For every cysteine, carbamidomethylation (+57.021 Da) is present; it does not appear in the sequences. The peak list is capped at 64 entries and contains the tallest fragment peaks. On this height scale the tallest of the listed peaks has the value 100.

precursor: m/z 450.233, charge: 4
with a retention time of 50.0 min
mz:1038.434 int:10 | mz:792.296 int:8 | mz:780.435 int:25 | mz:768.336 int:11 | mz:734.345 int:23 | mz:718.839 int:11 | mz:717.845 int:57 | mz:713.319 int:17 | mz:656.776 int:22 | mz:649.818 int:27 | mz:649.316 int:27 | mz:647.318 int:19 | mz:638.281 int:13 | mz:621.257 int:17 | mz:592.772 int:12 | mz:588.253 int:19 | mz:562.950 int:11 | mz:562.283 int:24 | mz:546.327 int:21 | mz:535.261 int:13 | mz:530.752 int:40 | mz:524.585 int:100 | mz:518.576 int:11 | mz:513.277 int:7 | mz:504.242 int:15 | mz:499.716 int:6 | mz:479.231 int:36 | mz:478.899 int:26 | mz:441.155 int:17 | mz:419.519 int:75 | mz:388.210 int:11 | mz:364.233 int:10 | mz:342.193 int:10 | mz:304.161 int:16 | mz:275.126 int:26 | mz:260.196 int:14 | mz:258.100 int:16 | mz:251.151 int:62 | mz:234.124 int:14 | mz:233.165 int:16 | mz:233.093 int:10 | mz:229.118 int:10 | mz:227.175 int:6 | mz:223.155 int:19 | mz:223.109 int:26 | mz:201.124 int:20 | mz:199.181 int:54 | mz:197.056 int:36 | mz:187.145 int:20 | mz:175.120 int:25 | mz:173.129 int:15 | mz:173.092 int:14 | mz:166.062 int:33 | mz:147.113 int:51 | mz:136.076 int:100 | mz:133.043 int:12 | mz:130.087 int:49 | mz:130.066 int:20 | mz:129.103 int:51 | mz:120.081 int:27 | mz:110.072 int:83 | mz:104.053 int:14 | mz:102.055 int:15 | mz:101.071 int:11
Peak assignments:
* 147.11 = y1
* 260.20 = y2
* 546.33 = y5
* 342.19 = y6(2+)
* 780.44 = y7
* 535.26 = y9(2+)
* 592.77 = y10(2+)
* 649.32 = y11(2+)
* 717.85 = y12(2+)
* 478.90 = y12(3+)
* 524.59 = y13(3+)
* 562.28 = y14(3+)
* 227.18 = b2
* 364.23 = b3
* 251.15 = b4(2+)
* 734.35 = b12(2+)
* 129.10 = y1-18
* 130.09 = y1-17
* 199.18 = a2
* 201.12 = int(LD-28)
* 229.12 = int(LD)
* 275.13 = int(HH)
* 388.21 = int(IHH)
* 101.07 = imm. Q
* 102.06 = imm. E
* 110.07 = imm. H
* 133.04 = imm. C(cam)
* 479.23 = y12(3+) isotope
* 649.82 = y11(2+) isotope
Likeliest peptide: IIHHLDECPHSQALK, probability 99%
Modified residues: only the fixed ones; Chemical formula: C78H124N24O23S; Matched intensity: 54%; Source protein: Anterior gradient protein 2 homolog (AGR2, O95994); Location: 74-88; Organism: Homo sapiens; Measured neutral mass: 1796.903 Da

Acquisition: In terms of species, the sample is from Homo sapiens. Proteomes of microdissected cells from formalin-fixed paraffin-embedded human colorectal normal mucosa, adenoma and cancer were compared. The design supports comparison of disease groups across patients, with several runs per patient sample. Experimental condition: material: colorectal tissue, microdissected cells (FFPE); clinical group: normal mucosa. Fragmentation | HCD.